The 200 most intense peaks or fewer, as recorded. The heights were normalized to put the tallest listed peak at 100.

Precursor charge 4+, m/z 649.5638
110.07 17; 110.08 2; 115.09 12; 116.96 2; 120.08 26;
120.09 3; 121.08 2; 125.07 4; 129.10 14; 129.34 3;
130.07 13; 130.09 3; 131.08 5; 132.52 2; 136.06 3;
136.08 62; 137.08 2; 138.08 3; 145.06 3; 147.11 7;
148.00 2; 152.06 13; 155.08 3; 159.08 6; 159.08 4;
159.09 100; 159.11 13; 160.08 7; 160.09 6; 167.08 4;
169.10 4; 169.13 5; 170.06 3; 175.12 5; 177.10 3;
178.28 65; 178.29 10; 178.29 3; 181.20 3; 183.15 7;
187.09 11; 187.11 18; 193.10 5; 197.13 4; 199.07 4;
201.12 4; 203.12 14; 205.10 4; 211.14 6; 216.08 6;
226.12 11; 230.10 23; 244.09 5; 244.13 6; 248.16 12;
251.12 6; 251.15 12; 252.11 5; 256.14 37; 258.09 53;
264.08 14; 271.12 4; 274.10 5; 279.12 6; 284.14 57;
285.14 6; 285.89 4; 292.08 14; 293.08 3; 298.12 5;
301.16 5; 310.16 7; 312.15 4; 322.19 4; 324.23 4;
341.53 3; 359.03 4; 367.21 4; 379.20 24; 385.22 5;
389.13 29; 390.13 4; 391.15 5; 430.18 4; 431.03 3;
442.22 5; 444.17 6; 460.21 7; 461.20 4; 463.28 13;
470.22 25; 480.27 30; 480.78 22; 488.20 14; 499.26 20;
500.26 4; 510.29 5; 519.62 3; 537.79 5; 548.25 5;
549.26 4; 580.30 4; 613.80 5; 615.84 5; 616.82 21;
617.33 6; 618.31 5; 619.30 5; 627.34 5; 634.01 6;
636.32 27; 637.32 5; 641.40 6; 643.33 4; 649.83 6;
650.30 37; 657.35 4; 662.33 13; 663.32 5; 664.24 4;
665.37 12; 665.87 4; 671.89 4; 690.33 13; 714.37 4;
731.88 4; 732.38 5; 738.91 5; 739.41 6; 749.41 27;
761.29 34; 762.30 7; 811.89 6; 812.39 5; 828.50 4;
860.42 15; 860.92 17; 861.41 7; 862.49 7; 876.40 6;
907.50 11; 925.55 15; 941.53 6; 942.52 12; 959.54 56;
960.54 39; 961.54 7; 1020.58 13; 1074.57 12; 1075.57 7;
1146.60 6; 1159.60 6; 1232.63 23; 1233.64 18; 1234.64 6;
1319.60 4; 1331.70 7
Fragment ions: 159.09 immonium W, 136.08 immonium Y, 284.14 int. PW, 959.54 y8, 258.09 int. PC(+57.02), 960.54 y8 13C, 256.14 int. PW-CO, 480.27 y8^2, 389.13 int. PC(+57.02)M, 749.41 y6, 636.32 y5, 470.22 int. PWW, 1232.63 y11, 230.10 int. PC(+57.02)-CO, 480.78 y8^2 13C, 616.82 y11^2, 499.26 y4, 187.11 b2, 1233.64 y11 13C, 860.92 y15^2 13C, 110.07 immonium H, 860.42 y15^2, 292.08 int. C(+57.02)M, 129.10 y1-H2O, 488.20 int. PC(+57.02)MV, 264.08 int. C(+57.02)M-CO, 690.33 b6, 662.33 a6, 159.11 a2, 1074.57 y9, 251.15 int. LH, 942.52 y8-NH3, 248.16 y2, 226.12 b3-H2O, 183.15 int. PL-CO, 862.49 y7, 147.11 y1, 1075.57 y9 13C, 961.54 y8 13C2, 1331.70 y12, 285.14 int. PW 13C, 617.33 y11^2 13C, 941.53 y8-H2O, 444.17 int. WPC(+57.02), 159.08 int. SA, 1234.64 y11 13C2, 811.89 y14^2, 244.13 b3, 211.14 int. PL, 876.40 b7, 160.09 immonium W 13C, 391.15 int. C(+57.02)MV, 663.32 a6 13C, 385.22 y3, 812.39 y14^2 13C, 131.08 int. SA-CO, 732.38 y6-NH3, 537.79 y9^2, 637.32 y5 13C, 252.11 int. HN, 619.30 y5-NH3, 618.31 y5-H2O, 274.10 int. SAD, 657.35 y12-H2O^2, 390.13 int. PC(+57.02)M 13C, 731.88 y13^2, 500.26 y4 13C, 169.10 b2-H2O, 324.23 int. PLL, 367.21 y3-H2O, 293.08 int. C(+57.02)M 13C, 130.09 y1-NH3, 145.06 int. SG, 137.08 immonium Y 13C
Proposed peptides:
* VSGYPWWPC(+57.02)MVSADPLLHNHTK	very high
Molecular formula: C119H171N31O31S2
Mass error: +2.4 ppm
Backbone bonds with an ion: 17 of 21
Source protein: Histone-lysine N-methyltransferase NSD2 (Nsd2, Q8BVE8)
Protein positions: 230-251
Order not fixed by the main ion series: V1-S2, Y4-W6, S12-A13

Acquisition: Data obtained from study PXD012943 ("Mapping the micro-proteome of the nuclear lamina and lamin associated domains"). The specimen is from Mus musculus. Enzymatic digestion was performed using trypsin. The instrument in this experiment was LTQ Orbitrap; ions were fragmented by HCD.